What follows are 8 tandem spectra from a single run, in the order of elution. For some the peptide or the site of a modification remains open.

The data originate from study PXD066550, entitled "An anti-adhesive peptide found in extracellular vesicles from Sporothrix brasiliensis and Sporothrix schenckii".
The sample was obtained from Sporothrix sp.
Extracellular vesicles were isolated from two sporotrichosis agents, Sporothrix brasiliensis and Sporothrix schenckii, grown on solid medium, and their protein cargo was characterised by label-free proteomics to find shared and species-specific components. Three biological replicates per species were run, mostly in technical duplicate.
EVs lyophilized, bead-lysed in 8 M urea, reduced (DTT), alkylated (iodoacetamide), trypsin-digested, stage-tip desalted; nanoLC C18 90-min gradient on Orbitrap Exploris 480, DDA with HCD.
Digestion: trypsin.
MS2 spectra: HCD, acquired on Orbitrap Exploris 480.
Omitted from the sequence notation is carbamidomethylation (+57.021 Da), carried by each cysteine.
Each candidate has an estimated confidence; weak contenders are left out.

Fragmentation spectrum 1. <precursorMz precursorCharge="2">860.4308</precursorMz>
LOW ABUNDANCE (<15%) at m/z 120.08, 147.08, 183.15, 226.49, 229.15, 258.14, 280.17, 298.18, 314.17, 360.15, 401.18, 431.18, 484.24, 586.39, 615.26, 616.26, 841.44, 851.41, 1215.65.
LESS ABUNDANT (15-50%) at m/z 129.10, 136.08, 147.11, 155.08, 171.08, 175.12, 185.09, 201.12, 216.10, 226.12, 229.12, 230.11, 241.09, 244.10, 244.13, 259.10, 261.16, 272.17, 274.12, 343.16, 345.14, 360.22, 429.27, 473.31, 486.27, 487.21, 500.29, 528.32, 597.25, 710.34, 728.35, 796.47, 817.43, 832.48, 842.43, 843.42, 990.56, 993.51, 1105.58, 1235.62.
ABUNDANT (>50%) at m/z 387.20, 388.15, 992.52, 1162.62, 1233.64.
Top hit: [+43.0058]-TNEVAGDGTTTATVLAR - 85%
PTMs: carbamylation on the N-terminus | Calculated monoisotopic mass: 1718.8435 Da | Order not fixed by the main ion series: T1-N2, G8-T9, T10-A16
Explained peaks:
m/z 175.12: y1
m/z 241.09: b2-H2O
m/z 259.10: b2
m/z 343.16: internal-NEV
m/z 360.15: a3
m/z 388.15: b3
m/z 487.21: b4
m/z 597.25: b6-H2O
m/z 615.26: b6
m/z 832.48: y8
m/z 990.56: y10
m/z 1105.58: y11
m/z 1162.62: y12
m/z 1215.65: y13-H2O
m/z 1233.64: y13

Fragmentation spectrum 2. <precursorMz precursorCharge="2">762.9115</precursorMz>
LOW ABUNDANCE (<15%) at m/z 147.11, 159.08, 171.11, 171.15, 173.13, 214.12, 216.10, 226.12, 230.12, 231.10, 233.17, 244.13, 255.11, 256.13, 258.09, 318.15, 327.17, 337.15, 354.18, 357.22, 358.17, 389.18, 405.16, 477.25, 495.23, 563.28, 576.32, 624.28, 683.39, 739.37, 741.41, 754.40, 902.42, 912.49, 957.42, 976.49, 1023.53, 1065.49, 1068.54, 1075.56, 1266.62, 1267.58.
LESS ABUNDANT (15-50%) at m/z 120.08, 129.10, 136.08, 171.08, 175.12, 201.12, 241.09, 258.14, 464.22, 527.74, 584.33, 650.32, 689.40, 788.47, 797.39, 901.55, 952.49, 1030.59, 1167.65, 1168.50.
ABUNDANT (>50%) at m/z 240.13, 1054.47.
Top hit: [+43.0058]-SQVHEIVLVGGSTR - 85%
PTMs: carbamylation on the N-terminus | Calculated monoisotopic mass: 1523.8056 Da | Order not fixed by the main ion series: S1-V3, G10-T13
Explained peaks:
m/z 175.12: y1
m/z 214.12: internal-VGG
m/z 241.09: b2-H2O
m/z 358.17: b3
m/z 477.25: y5
m/z 495.23: b4
m/z 576.32: y6
m/z 584.33: y11^2
m/z 624.28: b5
m/z 689.40: y7
m/z 754.40: p-NH3^2
m/z 788.47: y8
m/z 901.55: y9
m/z 1030.59: y10
m/z 1167.65: y11

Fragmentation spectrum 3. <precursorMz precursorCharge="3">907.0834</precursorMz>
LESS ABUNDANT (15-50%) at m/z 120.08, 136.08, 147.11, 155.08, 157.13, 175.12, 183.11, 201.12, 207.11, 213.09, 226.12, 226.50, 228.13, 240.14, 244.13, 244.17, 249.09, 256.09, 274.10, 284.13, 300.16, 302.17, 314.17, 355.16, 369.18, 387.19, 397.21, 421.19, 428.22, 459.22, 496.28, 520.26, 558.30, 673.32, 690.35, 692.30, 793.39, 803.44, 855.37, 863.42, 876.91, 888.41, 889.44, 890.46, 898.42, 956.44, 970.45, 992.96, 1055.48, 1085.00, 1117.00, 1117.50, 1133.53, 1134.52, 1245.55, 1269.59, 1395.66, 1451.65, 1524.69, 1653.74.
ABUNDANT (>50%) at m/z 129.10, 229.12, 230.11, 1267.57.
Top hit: IDASVTM[+15.9949]MTVEEKPDVTYGDVGGCK via the M+1 peak - 90% / IDASVTMM[+15.9949]TVEEKPDVTYGDVGGCK via the M+1 peak - 10%
The site of the modification is ambiguous.
PTMs: oxidation on M7 | Calculated monoisotopic mass: 2717.2234 Da | Order not fixed by the main ion series: I1-D2, T6-M7, M8-T9, P14-D15, V16-T17, G19-D20, G22-C24
Explained peaks (first sequence):
m/z 129.10: y1-H2O
m/z 136.08: imm. Y
m/z 147.11: y1
m/z 201.12: a2
m/z 229.12: b2
m/z 256.09: internal-DAS-H2O
m/z 274.10: internal-DAS
m/z 300.16: b3
m/z 369.18: b4-H2O
m/z 387.19: b4
m/z 421.19: y4
m/z 520.26: y5
m/z 692.30: y7
m/z 855.37: y8
m/z 876.91: y16^2
m/z 992.96: y18^2
m/z 1055.48: y10
m/z 1085.00: y20-CH4SO^2
m/z 1117.00: y20^2
m/z 1117.50: y20^2 M+1
m/z 1245.55: y23^2
m/z 1267.57: y12
m/z 1395.66: y13
m/z 1451.65: b13
m/z 1524.69: y14
m/z 1653.74: y15

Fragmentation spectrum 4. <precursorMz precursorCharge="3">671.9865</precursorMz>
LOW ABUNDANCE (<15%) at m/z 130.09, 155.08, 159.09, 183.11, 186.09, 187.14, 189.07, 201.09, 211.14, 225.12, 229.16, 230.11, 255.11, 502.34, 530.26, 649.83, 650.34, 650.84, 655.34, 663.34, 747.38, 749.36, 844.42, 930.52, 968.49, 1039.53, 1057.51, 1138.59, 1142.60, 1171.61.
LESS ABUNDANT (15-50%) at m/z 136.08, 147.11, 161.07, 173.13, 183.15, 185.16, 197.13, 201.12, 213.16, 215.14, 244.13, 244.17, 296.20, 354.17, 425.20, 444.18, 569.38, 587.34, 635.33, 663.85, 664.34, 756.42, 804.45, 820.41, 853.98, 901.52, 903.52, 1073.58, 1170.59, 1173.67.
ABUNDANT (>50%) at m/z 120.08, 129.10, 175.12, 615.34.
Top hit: GMANFLDYGSIDKAPEER via the M+1 peak - 55%
Explained peaks:
m/z 120.08: imm. F
m/z 136.08: imm. Y
m/z 161.07: a2
m/z 175.12: y1
m/z 189.07: b2
m/z 530.26: y4
m/z 820.41: y14^2
m/z 844.42: y7

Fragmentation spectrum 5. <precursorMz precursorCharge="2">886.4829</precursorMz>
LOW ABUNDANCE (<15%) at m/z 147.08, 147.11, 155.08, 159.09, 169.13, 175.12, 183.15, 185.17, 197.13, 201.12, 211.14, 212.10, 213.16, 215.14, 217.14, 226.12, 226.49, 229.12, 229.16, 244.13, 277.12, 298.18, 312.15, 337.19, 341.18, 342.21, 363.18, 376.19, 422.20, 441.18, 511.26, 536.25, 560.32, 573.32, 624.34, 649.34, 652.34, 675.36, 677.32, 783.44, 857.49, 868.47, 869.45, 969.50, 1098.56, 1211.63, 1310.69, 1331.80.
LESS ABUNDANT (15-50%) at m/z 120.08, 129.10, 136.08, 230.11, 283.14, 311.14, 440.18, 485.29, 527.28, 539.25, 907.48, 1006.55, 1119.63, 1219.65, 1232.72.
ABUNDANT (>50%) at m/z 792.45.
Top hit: YFEVILVDPQHAAIR via the M+1 peak - 99%
PTMs: none | Calculated monoisotopic mass: 1769.9465 Da | Order not fixed by the main ion series: Y1-F2, P9-I14
Explained peaks:
m/z 120.08: imm. F
m/z 136.08: imm. Y
m/z 175.12: y1
m/z 185.17: internal-VI-CO
m/z 201.12: internal-EV-CO
m/z 213.16: internal-VI
m/z 226.12: internal-PQ
m/z 229.12: internal-EV
m/z 277.12: internal-FE
m/z 283.14: a2
m/z 311.14: b2
m/z 342.21: internal-EVI
m/z 363.18: internal-PQH
m/z 440.18: b3
m/z 511.26: a4
m/z 539.25: b4
m/z 560.32: y10^2
m/z 624.34: a5
m/z 652.34: b5
m/z 792.45: y7
m/z 907.48: y8
m/z 1006.55: y9
m/z 1119.63: y10
m/z 1232.72: y11

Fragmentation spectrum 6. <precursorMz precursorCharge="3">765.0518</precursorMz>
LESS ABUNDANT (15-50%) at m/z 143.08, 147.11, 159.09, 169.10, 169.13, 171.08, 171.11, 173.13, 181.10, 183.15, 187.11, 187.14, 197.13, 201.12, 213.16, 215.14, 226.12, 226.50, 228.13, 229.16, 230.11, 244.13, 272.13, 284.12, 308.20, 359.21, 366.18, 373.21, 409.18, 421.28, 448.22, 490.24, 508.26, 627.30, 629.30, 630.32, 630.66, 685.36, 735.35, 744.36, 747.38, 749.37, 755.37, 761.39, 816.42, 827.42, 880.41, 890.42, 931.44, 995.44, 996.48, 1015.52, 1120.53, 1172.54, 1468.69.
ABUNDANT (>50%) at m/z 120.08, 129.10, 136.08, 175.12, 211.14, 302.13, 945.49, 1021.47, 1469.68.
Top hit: IPSAVGYQPTLAVDMGLM[+15.9949]QER via the M+1 peak - 70%
Explained peaks:
m/z 136.08: imm. Y
m/z 175.12: y1
m/z 183.15: a2
m/z 211.14: b2
m/z 366.18: y6-H2O^2
m/z 749.37: y6
m/z 816.42: b8
m/z 880.41: y7
m/z 931.44: y8-CH4SO
m/z 995.44: y8

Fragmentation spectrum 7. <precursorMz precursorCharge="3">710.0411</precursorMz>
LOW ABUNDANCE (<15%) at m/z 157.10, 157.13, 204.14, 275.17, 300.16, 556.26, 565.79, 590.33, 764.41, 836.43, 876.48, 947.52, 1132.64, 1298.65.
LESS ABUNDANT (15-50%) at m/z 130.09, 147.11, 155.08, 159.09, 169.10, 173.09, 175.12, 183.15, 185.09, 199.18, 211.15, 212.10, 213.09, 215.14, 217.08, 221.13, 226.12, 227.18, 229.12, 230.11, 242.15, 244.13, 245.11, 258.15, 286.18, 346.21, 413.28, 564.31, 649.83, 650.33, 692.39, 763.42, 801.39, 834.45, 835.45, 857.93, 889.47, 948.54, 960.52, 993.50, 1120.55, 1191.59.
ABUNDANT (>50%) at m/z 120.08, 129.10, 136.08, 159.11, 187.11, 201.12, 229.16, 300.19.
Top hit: SVLLISTDPAHNLSDAFAQK via the M+1 peak - 99%
PTMs: none | Calculated monoisotopic mass: 2126.1008 Da | Order not fixed by the main ion series: S1-V2, S6-D8, P9-A10, N12-D15, A16-F17
Explained peaks:
m/z 120.08: imm. F
m/z 129.10: y1-H2O
m/z 130.09: y1-NH3
m/z 147.11: y1
m/z 159.11: a2
m/z 169.10: b2-H2O
m/z 187.11: b2
m/z 258.15: y2-NH3
m/z 275.17: y2
m/z 300.19: b3
m/z 346.21: y3
m/z 413.28: b4
m/z 564.31: y5
m/z 565.79: y10^2
m/z 649.83: y12^2
m/z 650.33: y12^2 M+1
m/z 801.39: y15^2
m/z 857.93: y16^2
m/z 993.50: y9
m/z 1298.65: y12

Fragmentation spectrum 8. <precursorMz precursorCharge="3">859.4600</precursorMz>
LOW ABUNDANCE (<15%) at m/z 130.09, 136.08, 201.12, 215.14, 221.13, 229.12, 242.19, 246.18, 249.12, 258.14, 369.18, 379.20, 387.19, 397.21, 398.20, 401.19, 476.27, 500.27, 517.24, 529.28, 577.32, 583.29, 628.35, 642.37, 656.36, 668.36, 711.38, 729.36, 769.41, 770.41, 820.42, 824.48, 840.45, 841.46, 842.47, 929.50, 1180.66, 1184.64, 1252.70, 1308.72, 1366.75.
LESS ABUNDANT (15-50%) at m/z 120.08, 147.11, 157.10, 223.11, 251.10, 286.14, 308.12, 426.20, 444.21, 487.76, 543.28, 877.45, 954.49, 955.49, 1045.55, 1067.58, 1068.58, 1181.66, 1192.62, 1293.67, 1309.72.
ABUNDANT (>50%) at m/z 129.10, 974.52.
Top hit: [+43.0058]-IETGVLKPGM[+15.9949]VVTFAPSNVTTEVK - 80% / [+43.0058]-IETGVLKP[+15.9949]GMVVTFAPSNVTTEVK - 5%
The site of the modification is ambiguous.
Explained peaks (first sequence):
m/z 120.08: imm. F
m/z 129.10: a1
m/z 130.09: y1-NH3
m/z 147.11: y1
m/z 157.10: b1
m/z 201.12: internal-VT
m/z 221.13: internal-TF-CO
m/z 229.12: internal-EV
m/z 242.19: internal-LK
m/z 246.18: y2
m/z 249.12: internal-TF
m/z 258.14: a2
m/z 286.14: b2
m/z 369.18: b3-H2O
m/z 387.19: b3
m/z 401.19: internal-PGM[+15.9949]V
m/z 426.20: b4-H2O
m/z 444.21: b4
m/z 476.27: y4
m/z 487.76: y9^2
m/z 543.28: b5
m/z 577.32: y5
m/z 656.36: b6
m/z 841.46: b16-H2O^2
m/z 974.52: y9
m/z 1045.55: y10
m/z 1184.64: b11
m/z 1192.62: y11
m/z 1293.67: y12
m/z 1366.75: b13-H2O